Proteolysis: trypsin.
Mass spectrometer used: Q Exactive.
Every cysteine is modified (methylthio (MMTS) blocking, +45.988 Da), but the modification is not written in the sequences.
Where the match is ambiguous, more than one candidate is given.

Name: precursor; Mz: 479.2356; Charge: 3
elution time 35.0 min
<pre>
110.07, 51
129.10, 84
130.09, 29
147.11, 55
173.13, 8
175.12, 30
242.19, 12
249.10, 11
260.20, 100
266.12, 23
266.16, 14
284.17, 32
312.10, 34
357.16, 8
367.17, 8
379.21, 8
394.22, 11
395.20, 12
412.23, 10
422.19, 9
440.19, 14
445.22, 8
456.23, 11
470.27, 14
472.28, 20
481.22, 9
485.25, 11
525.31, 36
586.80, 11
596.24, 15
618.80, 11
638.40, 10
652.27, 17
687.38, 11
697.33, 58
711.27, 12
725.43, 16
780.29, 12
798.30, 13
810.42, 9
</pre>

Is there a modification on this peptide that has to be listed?
No, there is none to report.

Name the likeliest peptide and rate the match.
HQTNDDSLLQHK
ID confidence: confident, 99%

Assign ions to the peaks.
110.07 -> immonium H | 129.10 -> y1-H2O | 130.09 -> y1-NH3 | 147.11 -> y1 | 249.10 -> b2-NH3 | 266.12 -> b2 | 284.17 -> y2 | 367.17 -> b3 | 379.21 -> int(LQH) | 394.22 -> y3-H2O | 395.20 -> y3-NH3 | 412.23 -> y3 | 481.22 -> b4 | 525.31 -> y4 | 596.24 -> b5 | 638.40 -> y5 | 711.27 -> b6 | 725.43 -> y6 | 780.29 -> b7-H2O | 798.30 -> b7

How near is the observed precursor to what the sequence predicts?
Calculated m/z: 479.2357; error: -0.1 ppm.

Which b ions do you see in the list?
b2, b3, b4, b5, b6 and b7.

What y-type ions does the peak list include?
y1, y2, y3, y4, y5 and y6.

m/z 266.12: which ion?
The peak at m/z 266.12 is the ion b2, which here means the first 2 residues (HQ), charge 1+.